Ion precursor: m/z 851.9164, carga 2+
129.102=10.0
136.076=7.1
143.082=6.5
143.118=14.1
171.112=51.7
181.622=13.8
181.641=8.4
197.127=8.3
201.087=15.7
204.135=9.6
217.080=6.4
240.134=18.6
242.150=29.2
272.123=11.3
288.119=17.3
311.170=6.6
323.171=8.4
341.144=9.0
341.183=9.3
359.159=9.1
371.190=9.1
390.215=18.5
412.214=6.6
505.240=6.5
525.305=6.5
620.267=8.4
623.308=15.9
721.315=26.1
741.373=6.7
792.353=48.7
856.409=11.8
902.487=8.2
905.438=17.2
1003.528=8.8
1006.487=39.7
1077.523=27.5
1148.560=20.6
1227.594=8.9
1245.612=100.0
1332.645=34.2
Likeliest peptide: VAAESPAATIATDDWGK
Match probability: 0.99
Calculated monoisotopic mass: 1701.8210 Da | Mass error: -1.6 ppm | Matched intensity: 85% | Cleavages seen: 14 of 16 | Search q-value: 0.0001 | Cleavage: one end was not made by the enzyme | Residues the ladder does not order: V1-A2, G16-K17
Ion assignments:
129.102	y1-H2O+
143.082	int AA
143.118	a2+
171.112	b2+
201.087	int AE
204.135	y2+
217.080	int ES
240.134	int PAA
242.150	b3+
272.123	int AAE
288.119	int AES
341.183	int PAAT
359.159	int AAES
371.190	b4+
390.215	y3+
505.240	y4+
525.305	int PAATIA
620.267	y5+
623.308	y12++
721.315	y6+
792.353	y7+
905.438	y8+
1006.487	y9+
1077.523	y10+
1148.560	y11+
1227.594	y12-H2O+
1245.612	y12+
1332.645	y13+

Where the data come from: Species sampled: Arabidopsis thaliana. Experimental condition: genotype: DCS3 overexpression (HA tag); treatment: immunoprecipitation bait DCS3 (HA tag). Enzyme: trypsin. MS/MS on Orbitrap Fusion, fragmentation by HCD.